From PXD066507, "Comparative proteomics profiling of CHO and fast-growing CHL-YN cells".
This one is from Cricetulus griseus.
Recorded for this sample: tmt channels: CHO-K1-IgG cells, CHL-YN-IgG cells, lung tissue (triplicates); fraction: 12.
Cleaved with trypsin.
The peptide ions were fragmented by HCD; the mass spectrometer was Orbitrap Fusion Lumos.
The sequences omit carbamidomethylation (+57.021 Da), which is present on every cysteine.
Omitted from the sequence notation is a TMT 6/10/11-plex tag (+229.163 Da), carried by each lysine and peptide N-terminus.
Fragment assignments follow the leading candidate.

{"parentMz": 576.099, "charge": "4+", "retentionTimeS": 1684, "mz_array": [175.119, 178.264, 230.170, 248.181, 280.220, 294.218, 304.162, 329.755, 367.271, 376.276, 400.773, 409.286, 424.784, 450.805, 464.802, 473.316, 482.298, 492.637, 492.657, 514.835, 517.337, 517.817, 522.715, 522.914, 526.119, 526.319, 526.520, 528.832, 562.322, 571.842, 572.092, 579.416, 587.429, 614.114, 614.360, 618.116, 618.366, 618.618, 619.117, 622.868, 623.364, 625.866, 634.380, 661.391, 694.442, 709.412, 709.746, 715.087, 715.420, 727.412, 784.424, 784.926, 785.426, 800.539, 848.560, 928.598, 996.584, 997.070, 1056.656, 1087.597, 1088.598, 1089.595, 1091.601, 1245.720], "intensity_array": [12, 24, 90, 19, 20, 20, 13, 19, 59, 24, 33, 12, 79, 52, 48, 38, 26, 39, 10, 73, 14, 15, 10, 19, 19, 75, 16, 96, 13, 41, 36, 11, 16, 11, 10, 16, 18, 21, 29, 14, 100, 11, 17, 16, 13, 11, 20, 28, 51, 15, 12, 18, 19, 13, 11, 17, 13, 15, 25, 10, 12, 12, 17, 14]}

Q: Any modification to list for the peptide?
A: Yes. Modification entry: deamidation on N9.

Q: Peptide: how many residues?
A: 12 residues.

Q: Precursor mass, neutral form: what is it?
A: Using (m/z − 1.00728) × 4, the mass is 2300.367 Da.

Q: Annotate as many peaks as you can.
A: y1 = 376.28 | y2²⁺ = 367.27 | y3 = 848.56 | y3²⁺ = 424.78 | y4²⁺ = 482.30 | y5²⁺ = 517.82 | y7 = 1245.72 | y7²⁺ = 623.36 | b1 = 587.43 | b1²⁺ = 294.22 | b3 = 800.54 | b3²⁺ = 400.77 | b4 = 928.60 | b4²⁺ = 464.80 | b5 = 1056.66 | b5²⁺ = 528.83 | b7²⁺ = 634.38 | b9²⁺ = 727.41 | b10²⁺ = 784.93 | y7-H2O²⁺ = 614.36 | b7-NH3²⁺ = 625.87 | b8-NH3²⁺ = 661.39 | prec-NH3⁴⁺ = 571.84 | tag ion = 230.17 | prec-NH3⁴⁺ 13C = 572.09 | b10²⁺ 13C = 785.43

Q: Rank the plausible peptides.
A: KVNQQPNAN(deam)DKK (confidence 99%)

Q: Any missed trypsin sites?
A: Cleavage was missed after K1 and K11, for a total of 2.

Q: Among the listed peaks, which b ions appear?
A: b1, b3, b4, b5, b7, b9 and b10.

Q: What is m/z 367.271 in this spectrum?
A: Assignment for m/z 367.271: y2²⁺, i.e. the last 2 residues (KK), charge 2+.

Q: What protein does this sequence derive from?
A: Rho-associated protein kinase 1 (H671_2g6399, A0A061IHR2), residues 1785 to 1796 (not unique: other genes encoding it, 2).